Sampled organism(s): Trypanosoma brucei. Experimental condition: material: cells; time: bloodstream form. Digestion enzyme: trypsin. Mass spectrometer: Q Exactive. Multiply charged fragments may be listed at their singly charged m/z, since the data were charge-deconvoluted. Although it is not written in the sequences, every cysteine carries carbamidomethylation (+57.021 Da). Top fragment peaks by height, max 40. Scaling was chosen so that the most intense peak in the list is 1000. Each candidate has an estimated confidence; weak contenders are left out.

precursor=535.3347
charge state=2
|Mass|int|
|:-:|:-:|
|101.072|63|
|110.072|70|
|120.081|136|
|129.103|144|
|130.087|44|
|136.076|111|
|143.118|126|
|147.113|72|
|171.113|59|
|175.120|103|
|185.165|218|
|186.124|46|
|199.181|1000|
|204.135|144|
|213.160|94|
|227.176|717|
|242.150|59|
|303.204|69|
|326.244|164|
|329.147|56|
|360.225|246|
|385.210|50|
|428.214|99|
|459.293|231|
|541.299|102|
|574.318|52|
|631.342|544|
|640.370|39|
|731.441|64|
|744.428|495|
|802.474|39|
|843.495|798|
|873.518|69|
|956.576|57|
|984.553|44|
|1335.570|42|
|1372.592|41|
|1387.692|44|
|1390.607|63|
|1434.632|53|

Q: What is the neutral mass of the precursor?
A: Applying (m/z − 1.00728) × 2 yields 1068.655 Da.

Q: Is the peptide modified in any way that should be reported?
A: None to report.

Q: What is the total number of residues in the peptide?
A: 11 amino acid residues.

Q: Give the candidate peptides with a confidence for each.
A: IIVIGDVGVGK
Confidence in the match: 0.99

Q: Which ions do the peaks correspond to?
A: 147.113 -> y1+, 204.135 -> y2+, 303.204 -> y3+, 360.225 -> y4+, 459.293 -> y5+, 574.318 -> y6+, 631.342 -> y7+, 744.428 -> y8+, 843.495 -> y9+, 956.576 -> y10+, 227.176 -> b2+, 326.244 -> b3+, 129.103 -> y1-H2O+, 130.087 -> y1-NH3+, 186.124 -> y2-H2O+, 199.181 -> a2+, 143.118 -> internal-IG-CO, 171.113 -> internal-IG, 185.165 -> internal-IV-CO, 213.160 -> internal-IV, 329.147 -> internal-GDVG, 385.210 -> internal-VIGD

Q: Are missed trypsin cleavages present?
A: Missed cleavages: none.

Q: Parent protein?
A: Small GTP-binding protein Rab7, putative (Tb08.4A8.230, D6XLJ7), residues 9 to 19.